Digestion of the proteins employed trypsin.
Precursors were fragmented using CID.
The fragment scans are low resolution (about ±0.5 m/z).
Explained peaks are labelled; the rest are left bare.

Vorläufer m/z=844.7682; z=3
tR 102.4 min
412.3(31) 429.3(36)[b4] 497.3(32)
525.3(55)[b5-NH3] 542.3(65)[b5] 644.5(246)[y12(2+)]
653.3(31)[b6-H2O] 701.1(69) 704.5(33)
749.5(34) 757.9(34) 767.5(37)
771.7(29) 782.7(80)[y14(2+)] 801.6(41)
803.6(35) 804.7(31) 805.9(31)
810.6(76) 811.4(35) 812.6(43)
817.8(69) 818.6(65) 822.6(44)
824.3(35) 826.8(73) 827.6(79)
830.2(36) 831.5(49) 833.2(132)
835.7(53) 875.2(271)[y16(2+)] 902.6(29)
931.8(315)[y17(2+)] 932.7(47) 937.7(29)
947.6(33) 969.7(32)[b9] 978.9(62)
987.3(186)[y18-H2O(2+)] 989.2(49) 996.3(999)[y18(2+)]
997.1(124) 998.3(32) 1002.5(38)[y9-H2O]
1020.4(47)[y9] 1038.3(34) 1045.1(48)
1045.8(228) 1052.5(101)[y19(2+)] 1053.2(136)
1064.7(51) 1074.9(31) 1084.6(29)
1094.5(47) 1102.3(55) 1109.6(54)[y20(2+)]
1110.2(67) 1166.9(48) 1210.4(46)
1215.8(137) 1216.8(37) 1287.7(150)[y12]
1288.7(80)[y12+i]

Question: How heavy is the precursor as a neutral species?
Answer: M = (m/z − 1.00728) × 3 = 2531.283 Da.

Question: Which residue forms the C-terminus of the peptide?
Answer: Valine [V].

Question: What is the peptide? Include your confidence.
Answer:
#1 LSNNIEINAYIPGIGHNLQEHSV | confident, 99%